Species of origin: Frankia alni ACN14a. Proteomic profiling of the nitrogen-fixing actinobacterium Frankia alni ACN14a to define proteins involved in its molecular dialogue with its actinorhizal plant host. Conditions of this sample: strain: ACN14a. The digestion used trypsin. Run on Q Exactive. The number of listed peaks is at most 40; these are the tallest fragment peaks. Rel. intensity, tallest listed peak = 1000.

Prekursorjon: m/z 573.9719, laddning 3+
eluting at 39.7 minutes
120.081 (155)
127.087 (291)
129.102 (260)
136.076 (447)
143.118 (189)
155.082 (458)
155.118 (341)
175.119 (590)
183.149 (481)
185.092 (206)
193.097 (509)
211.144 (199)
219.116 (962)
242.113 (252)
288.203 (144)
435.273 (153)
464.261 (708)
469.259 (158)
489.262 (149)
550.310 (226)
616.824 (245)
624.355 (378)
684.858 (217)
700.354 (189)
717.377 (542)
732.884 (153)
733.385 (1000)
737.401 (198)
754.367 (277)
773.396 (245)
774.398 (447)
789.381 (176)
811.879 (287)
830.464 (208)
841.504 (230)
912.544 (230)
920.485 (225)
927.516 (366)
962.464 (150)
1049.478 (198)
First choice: M[Oxidation]VPEPTHAFVLLGHR
Assignment confidence: 90%
Lower-ranked matches: none in contention
Theoretical neutral mass: 1718.8926 Da
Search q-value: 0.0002
Observed mass: 1718.894 Da
Ions assigned:
mz,ion
120.081,imm(F)
175.119,y(1)
219.116,a(2)
624.355,y(11)^2+
737.401,y(13)^2+
773.396,b(14)^2+
841.504,y(7)
912.544,y(8)